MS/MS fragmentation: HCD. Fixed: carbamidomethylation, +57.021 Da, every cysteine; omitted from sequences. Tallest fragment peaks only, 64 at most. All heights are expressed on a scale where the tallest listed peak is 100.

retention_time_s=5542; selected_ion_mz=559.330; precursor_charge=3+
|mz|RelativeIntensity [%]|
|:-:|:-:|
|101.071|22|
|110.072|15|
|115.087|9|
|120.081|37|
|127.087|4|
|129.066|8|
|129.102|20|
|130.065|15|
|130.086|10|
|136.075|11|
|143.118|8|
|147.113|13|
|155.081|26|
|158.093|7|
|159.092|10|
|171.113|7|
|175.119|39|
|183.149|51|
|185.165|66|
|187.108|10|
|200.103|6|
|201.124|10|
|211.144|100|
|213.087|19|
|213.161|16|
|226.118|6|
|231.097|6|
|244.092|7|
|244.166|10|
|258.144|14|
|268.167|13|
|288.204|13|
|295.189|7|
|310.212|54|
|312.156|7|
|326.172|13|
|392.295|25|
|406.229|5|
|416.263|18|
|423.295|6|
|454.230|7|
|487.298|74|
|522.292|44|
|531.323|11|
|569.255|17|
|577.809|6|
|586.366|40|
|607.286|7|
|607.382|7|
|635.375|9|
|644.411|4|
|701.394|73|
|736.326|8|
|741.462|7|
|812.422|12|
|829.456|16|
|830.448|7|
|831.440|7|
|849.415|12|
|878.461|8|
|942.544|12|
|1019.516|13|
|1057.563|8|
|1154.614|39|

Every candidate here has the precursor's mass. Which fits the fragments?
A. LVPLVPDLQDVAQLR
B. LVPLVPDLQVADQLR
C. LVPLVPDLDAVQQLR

A

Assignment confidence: 0.99
Peak identities: 211.144 [internal PL]; 487.298 [y4]; 701.394 [y6]; 185.165 [a2]; 310.212 [b3]; 183.149 [internal PL-CO]; 522.292 [internal PLVPD]; 586.366 [y5]; 175.119 [y1]; 1154.614 [y10]; 101.071 [imm Q]; 213.087 [internal PD]; 416.263 [y3]; 569.255 [internal PDLQD]; 829.456 [y7]; 213.161 [b2]; 288.204 [y2]; 326.172 [internal PDL]; 942.544 [y8]; 812.422 [y7-NH3]; 635.375 [internal PLVPDL]; 143.118 [internal VA-CO]; 1057.563 [y9]; 244.092 [internal QD]; 158.093 [y1-NH3]; 312.156 [internal VPD]; 454.230 [internal PDLQ]; 171.113 [internal VA]; 577.809 [y10(2+)]; 200.103 [internal AQ]; 423.295 [b4]; 406.229 [y7-H2O(2+)]